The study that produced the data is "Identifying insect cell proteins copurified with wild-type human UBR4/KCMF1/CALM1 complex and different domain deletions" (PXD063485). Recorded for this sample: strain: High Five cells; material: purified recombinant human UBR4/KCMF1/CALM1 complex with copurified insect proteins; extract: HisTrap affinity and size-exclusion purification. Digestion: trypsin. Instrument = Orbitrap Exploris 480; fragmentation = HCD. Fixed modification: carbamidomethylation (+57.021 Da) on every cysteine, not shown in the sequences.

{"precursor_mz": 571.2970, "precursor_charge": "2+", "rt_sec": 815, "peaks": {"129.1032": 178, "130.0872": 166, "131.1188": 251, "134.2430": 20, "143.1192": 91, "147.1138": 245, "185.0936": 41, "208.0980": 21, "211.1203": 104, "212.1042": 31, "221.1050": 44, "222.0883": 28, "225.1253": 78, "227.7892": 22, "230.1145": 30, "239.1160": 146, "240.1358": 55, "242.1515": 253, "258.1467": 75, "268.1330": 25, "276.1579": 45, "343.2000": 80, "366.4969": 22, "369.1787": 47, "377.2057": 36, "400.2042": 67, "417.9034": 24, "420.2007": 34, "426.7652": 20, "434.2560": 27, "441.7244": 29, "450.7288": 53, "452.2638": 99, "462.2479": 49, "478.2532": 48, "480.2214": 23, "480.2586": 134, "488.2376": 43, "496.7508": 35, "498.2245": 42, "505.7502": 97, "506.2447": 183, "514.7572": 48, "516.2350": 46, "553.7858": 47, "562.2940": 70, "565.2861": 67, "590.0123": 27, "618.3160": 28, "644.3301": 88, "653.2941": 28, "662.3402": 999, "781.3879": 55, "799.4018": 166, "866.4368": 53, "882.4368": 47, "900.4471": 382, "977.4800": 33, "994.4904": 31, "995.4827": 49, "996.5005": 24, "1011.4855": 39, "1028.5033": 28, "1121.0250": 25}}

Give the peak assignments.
{"y1+": 147.1138, "y2+": 276.1579, "y3+": 377.2057, "y4+": 478.2532, "y5+": 565.2861, "y6+": 662.3402, "y7+": 799.4018, "y7++": 400.2042, "y8+": 900.4471, "y8++": 450.7288, "y9+": 1028.5033, "y9++": 514.7572, "b2+": 242.1515, "b3+": 343.2000, "b4+": 480.2586, "b8+": 866.4368, "b9+": 995.4827, "y1-H2O+": 129.1032, "y1-NH3+": 130.0872, "y2-H2O+": 258.1467, "y6-H2O+": 644.3301, "y7-H2O+": 781.3879, "y8-H2O+": 882.4368, "y8-H2O++": 441.7244, "y9-NH3+": 1011.4855, "y9-H2O++": 505.7502, "y9-NH3++": 506.2447, "b2-NH3+": 225.1253, "b4-H2O+": 462.2479, "b9-H2O+": 977.4800, "a4+": 452.2638, "precursor-H2O++": 562.2940, "int. PS": 185.0936, "int. TH-CO": 211.1203, "int. QT-H2O": 212.1042, "int. TH-H2O": 221.1050, "int. QT": 230.1145, "int. TH": 239.1160, "int. PSTTE": 516.2350}

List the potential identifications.
  LQTHPSTTEK, 99%